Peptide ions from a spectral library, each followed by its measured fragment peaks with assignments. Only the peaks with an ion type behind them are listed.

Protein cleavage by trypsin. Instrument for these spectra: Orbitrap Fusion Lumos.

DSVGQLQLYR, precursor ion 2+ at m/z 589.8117
{101.071, 2} Q immonium
{129.102, 1} internal VG-CO
{136.075, 1} Y immonium
{157.097, 1} internal VG
{159.113, 3} internal SV-CO
{175.071, 9} a2
{175.119, 9} y1
{185.055, 3} b2-H2O
{186.087, 4} internal GQ
{187.107, 1} internal SV
{203.066, 12} b2
{242.150, 2} internal QL
{284.124, 16} b3-H2O
{285.156, 3} internal VGQ
{299.171, 2} internal GQL
{302.135, 2} b3
{321.154, 1} y2-NH3
{338.182, 9} y2
{359.155, 2} b4
{434.239, 1} y3-NH3
{451.266, 12} y3
{487.215, 1} b5
{561.314, 1} y4-H2O
{562.302, 3} y4-NH3
{579.324, 20} y4
{675.384, 1} y5-NH3
{692.408, 32} y5
{803.437, 3} y6-NH3
{820.465, 16} y6
{860.461, 14} y7-NH3
{877.487, 100} y7
{976.553, 10} y8
Chance of being right: 0.99